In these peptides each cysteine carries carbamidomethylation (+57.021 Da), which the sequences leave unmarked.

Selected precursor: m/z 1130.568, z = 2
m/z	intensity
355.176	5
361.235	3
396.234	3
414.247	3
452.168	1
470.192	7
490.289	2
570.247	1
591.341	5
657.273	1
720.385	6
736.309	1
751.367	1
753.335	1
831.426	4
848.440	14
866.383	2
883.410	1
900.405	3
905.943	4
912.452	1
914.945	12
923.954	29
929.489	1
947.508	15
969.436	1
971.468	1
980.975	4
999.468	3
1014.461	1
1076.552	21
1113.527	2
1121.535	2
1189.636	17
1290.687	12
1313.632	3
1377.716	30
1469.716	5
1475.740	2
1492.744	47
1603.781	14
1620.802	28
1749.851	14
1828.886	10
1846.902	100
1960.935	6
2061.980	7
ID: VVTNPEQDSTLEVQETETLK (likely, 70%); alternatively VVTNPEQDSTLEVQETETIK (unlikely, 25%)
Labelled peaks under the best match:
| m/z | ion |
|---|---|
| 1846.902 | y16 |
| 1492.744 | y13 |
| 1377.716 | y12 |
| 923.954 | y16^2+ |
| 1620.802 | y14 |
| 1076.552 | y9 |
| 1189.636 | y10 |
| 947.508 | y8 |
| 1749.851 | y15 |
| 1603.781 | y14-NH3 |
| 848.440 | y7 |
| 1290.687 | y11 |
| 914.945 | y16-H2O^2+ |
| 1828.886 | y16-H2O |
| 470.192 | int PEQD |
| 2061.980 | y18 |
| 720.385 | y6 |
| 1960.935 | y17 |
| 591.341 | y5 |
| 980.975 | y17^2+ |
| 1313.632 | b12 |
| 490.289 | y4 |
| 751.367 | b7-NH3 |

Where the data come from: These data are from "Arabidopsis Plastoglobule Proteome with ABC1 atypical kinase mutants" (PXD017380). The origin of the sample is Arabidopsis thaliana. Recorded for this sample: strain: Col-0; time: 2.5 weeks growth; medium: soil, 16 hour photoperiod. Peptides were generated by digestion with trypsin. Acquired on Q Exactive.